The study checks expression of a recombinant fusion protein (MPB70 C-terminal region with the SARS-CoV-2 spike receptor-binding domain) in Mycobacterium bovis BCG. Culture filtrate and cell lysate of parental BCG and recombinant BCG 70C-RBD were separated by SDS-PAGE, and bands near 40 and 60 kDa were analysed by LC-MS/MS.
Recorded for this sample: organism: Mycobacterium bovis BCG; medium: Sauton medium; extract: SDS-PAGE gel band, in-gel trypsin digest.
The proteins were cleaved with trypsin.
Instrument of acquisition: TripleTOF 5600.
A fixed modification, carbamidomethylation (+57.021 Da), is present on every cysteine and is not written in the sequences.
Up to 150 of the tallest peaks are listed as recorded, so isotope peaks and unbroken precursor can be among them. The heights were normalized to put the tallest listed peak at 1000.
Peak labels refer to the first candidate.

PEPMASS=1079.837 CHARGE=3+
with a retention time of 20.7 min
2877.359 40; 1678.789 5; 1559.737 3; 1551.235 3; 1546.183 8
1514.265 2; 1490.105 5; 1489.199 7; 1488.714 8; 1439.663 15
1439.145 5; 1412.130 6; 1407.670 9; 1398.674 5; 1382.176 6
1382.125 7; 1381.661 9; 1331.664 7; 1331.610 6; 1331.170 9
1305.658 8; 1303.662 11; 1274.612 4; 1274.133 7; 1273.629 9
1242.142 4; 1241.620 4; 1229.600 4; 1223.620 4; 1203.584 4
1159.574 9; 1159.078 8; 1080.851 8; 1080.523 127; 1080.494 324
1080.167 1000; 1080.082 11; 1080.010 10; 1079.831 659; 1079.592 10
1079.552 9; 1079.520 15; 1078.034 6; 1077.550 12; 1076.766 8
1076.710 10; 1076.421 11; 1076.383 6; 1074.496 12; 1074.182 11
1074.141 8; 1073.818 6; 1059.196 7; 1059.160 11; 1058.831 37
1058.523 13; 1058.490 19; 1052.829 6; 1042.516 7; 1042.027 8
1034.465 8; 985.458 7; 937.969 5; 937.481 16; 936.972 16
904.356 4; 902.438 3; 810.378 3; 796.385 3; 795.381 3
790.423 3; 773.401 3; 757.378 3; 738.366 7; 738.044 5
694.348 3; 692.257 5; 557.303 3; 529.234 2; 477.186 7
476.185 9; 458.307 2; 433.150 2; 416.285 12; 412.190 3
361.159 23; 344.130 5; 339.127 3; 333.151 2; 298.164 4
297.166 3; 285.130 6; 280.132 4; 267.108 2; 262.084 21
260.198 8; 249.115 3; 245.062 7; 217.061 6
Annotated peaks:
260.198,y(2) +LK
416.285,y(4) +GV
1203.584,y(10)
1678.789,y(15)
1042.027,y(18)++ +FTR
1077.550,y(19)++ +A
1159.078,y(20)++ +Y
1273.629,y(22)++ +TQ
1331.170,y(23)++ +D
1381.661,y(24)++ +T
2877.359,y(25) +D
1439.145,y(25)++
1488.714,y(26)++ +V
262.084,b(2) +M(ox)N
361.159,b(3) +V
476.185,b(4) +D
692.257,b(6) +TD
1559.737,b(13)
1546.183,b(27)++
790.423,y(7)-H2O
1241.620,y(22)-CH4SO++
245.062,b(2)-NH3
344.130,b(3)-NH3
412.190,b(4)-CH4SO
904.356,b(8)-NH3
333.151,a(3)
1073.818,parent-H2O+++
1074.182,parent-NH3+++
1079.831,parent+++
1042.516,y(18)++ 13C
1074.141,parent-H2O+++ 13C
1078.034,y(19)++ 13C
1080.167,parent+++ 13C
1080.494,parent+++ 13C2
1159.574,y(20)++ 13C
1242.142,y(22)-CH4SO++ 13C
1274.133,y(22)++ 13C
1331.664,y(23)++ 13C
1382.176,y(24)++ 13C
1439.663,y(25)++ 13C
1489.199,y(26)++ 13C
Assignment: M(ox)NVDTDTQYAFTRPIAGHM(ox)FTNYDGVLK
ID confidence: 0.90
Calculated monoisotopic mass: 3236.4907 Da
Intensity explained: 81%
Cleavages seen: 13 of 27
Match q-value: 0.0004